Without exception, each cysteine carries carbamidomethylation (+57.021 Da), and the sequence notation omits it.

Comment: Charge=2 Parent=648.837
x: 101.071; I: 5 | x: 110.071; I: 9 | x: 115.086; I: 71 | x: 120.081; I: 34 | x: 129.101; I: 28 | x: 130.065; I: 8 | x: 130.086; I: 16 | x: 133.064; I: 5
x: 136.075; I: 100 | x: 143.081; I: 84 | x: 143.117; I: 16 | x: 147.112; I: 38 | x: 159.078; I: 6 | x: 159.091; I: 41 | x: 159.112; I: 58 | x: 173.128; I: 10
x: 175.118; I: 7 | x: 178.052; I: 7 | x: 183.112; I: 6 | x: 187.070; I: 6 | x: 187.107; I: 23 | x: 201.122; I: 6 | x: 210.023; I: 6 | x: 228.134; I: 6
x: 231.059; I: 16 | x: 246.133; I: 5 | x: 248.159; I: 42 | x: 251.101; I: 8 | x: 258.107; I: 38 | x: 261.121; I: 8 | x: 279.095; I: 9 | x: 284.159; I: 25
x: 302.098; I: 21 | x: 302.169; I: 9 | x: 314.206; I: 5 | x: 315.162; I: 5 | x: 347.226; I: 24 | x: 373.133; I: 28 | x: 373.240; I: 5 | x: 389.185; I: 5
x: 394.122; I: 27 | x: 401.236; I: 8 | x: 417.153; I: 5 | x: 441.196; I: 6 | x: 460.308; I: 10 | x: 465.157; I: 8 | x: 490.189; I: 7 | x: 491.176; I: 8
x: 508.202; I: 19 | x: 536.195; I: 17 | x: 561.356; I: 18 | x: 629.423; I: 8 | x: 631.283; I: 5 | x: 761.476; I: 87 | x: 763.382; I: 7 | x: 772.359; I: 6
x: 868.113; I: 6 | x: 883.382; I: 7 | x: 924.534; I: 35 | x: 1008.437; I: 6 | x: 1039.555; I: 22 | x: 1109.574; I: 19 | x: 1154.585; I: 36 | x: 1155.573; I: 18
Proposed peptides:
#1 AADDYISTLVTK, 99%
Monoisotopic mass: 1295.6609 Da
Bond coverage: 9 of 11
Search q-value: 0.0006
Protein: 1-phosphatidylinositol 4-kinase (DDB_G0277537, Q54ZN9)
Organism: Dictyostelium discoideum
Precursor neutral mass: 1295.659 Da
Residues the ladder does not order: I6-S7
Peak identities:
115.086 → a2
129.101 → y1-H2O
130.086 → y1-NH3
136.075 → Imm-Y
143.081 → b2
147.112 → y1
173.128 → IS-CO internal
183.112 → IS-H2O internal
187.070 → AD internal
201.122 → IS internal
231.059 → DD internal
248.159 → y2
251.101 → DY-CO internal
258.107 → b3
279.095 → DY internal
284.159 → IST-H2O internal
302.098 → ADD internal
302.169 → IST internal
314.206 → TLV internal
347.226 → y3
373.133 → b4
394.122 → DDY internal
401.236 → STLV internal
460.308 → y4
465.157 → ADDY internal
508.202 → a5
536.195 → b5
561.356 → y5
761.476 → y7
924.534 → y8
1039.555 → y9
1154.585 → y10

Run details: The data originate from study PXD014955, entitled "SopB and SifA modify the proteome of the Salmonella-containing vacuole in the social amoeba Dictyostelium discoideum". Organisms in this study: Dictyostelium discoideum and Salmonella enterica subsp. enterica serovar Typhimurium str. 14028S. Recorded for this sample: fraction: gel slice 1. Enzyme used for proteolysis: trypsin. MS2 spectra: HCD, acquired on Q Exactive.